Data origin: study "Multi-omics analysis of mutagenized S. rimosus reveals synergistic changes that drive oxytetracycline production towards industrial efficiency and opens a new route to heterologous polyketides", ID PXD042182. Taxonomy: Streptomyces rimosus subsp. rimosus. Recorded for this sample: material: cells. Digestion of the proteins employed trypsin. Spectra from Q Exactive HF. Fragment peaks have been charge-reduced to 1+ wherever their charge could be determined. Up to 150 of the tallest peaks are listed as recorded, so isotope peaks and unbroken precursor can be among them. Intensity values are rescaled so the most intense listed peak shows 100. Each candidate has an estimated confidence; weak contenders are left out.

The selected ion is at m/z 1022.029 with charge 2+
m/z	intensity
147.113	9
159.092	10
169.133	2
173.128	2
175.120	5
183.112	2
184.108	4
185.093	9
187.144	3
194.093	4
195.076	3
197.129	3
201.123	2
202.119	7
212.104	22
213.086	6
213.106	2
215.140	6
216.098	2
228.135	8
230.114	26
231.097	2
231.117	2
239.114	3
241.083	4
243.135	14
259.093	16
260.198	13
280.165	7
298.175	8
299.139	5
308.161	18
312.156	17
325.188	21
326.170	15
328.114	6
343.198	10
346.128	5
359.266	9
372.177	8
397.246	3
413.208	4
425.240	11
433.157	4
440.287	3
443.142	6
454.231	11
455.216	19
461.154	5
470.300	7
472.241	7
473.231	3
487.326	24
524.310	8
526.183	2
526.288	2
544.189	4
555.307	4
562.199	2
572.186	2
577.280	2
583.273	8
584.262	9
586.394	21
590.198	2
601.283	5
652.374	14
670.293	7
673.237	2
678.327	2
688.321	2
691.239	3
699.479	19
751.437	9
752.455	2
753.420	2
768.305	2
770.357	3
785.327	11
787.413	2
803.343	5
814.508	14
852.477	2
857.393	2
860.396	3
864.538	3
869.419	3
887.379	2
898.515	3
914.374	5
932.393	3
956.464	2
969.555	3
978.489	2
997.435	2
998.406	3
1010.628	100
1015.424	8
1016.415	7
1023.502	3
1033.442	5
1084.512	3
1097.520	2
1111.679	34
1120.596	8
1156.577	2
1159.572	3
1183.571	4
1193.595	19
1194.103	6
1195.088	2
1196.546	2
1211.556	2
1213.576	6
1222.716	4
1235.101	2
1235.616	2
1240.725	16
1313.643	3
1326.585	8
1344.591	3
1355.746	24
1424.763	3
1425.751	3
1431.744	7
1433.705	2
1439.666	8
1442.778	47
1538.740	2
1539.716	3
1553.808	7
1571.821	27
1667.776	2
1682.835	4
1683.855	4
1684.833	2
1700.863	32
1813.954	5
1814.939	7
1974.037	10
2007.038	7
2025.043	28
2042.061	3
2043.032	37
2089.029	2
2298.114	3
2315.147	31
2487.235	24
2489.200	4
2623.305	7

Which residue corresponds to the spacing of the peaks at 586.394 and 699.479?
The gap equals 113.085 and corresponds to leucine or isoleucine (L/I), which has a residue mass of 113.084.

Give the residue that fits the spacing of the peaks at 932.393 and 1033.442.
With a residue mass of 101.048, threonine (T) matches the gap of 101.049.

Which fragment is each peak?
y1 at 147.113 | PV-CO internal at 169.133 | TI-CO internal at 187.144 | PV internal at 197.129 | a2 at 202.119 | b2-H2O at 212.104 | b2-NH3 at 213.086 | b2-H2O M+1 at 213.106 | TI internal at 215.140 | VQ internal at 228.135 | b2 at 230.114 | ET internal at 231.097 | b2 M+1 at 231.117 | EE-H2O internal at 241.083 | IE internal at 243.135 | EE internal at 259.093 | y2 at 260.198 | TPV-H2O internal at 280.165 | TPV internal at 298.175 | PVD internal at 312.156 | b3-H2O at 325.188 | b3-NH3 at 326.170 | EES-H2O internal at 328.114 | b3 at 343.198 | EES internal at 346.128 | y3 at 359.266 | IEE internal at 372.177 | PVDI internal at 425.240 | SDET internal at 433.157 | IVQV internal at 440.287 | b4-H2O at 454.231 | b4-NH3 at 455.216 | EESD internal at 461.154 | y4-NH3 at 470.300 | b4 at 472.241 | y4 at 487.326 | PVDIV internal at 524.310 | b5-H2O at 583.273 | b5-NH3 at 584.262 | y5 at 586.394 | b5 at 601.283 | b6 at 688.321 | y6 at 699.479 | b7-H2O at 785.327 | b7 at 803.343 | y7 at 814.508 | b8-H2O at 914.374 | b8 at 932.393 | y9 at 1010.628 | b9-H2O at 1015.424 | b9-NH3 at 1016.415 | b9 at 1033.442 | y10 at 1111.679 | b11-H2O at 1211.556 | y11-H2O at 1222.716 | y11 at 1240.725 | b12-H2O at 1326.585 | b12 at 1344.591 | y12 at 1355.746 | y13-H2O at 1424.763 | y13-NH3 at 1425.751 | b13-H2O at 1439.666 | y13 at 1442.778 | b14-H2O at 1538.740 | b14-NH3 at 1539.716 | y14-H2O at 1553.808 | y14 at 1571.821 | b15-NH3 at 1667.776 | y15 at 1700.863 | y16 at 1813.954

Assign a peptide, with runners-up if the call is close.
1. QTIEESDETPVDIVQVLK: 99%

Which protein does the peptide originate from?
Inositol-3-phosphate synthase (ino1, A0ABY3Z214), residues 106 to 123.

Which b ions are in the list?
b2, b3, b4, b5, b6, b7, b8, b9 and b12.

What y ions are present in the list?
y1, y2, y3, y4, y5, y6, y7, y9, y10, y11, y12, y13, y14, y15 and y16.